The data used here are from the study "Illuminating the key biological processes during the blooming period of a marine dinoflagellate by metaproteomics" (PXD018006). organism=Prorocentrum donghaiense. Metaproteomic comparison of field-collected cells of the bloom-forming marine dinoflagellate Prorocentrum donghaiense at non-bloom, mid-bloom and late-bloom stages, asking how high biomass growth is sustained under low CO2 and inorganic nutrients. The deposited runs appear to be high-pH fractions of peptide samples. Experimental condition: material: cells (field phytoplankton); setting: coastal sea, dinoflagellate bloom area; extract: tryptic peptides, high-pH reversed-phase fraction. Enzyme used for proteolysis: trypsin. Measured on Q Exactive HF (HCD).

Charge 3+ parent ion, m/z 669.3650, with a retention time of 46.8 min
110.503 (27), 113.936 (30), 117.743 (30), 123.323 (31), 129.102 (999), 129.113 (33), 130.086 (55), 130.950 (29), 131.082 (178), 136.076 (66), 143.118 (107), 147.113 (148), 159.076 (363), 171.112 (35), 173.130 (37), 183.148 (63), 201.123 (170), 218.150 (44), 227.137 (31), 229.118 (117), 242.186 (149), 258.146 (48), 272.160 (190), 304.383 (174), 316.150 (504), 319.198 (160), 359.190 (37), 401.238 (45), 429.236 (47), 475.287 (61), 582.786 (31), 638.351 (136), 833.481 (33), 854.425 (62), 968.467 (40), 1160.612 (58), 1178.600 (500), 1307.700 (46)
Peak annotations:
147.113,y1
218.150,y2
319.198,y3
475.287,y5
638.351,y6
854.425,y8
968.467,y9
1178.600,y11
159.076,b2
272.160,b3
359.190,b4
129.102,y1-H2O
130.086,y1-NH3
201.123,y2-NH3
401.238,y4-NH3
131.082,a2
143.118,int. GL-CO
171.112,int. GL
229.118,int. DL
242.186,int. LK
258.146,int. GLS
316.150,int. LSD
429.236,int. LSDL
136.076,imm Y
Putative IDs:
#1 TGLSDLLKPLNSEYGVTAK (confidence 99%)
Modified residues: none
Formula: C89H148N22O30
Calculated mass: 2005.0732 Da
Precursor mass error: -0.0 ppm
Matched intensity: 87%
Bond coverage: 11 of 18
Precursor neutral mass: 2005.073 Da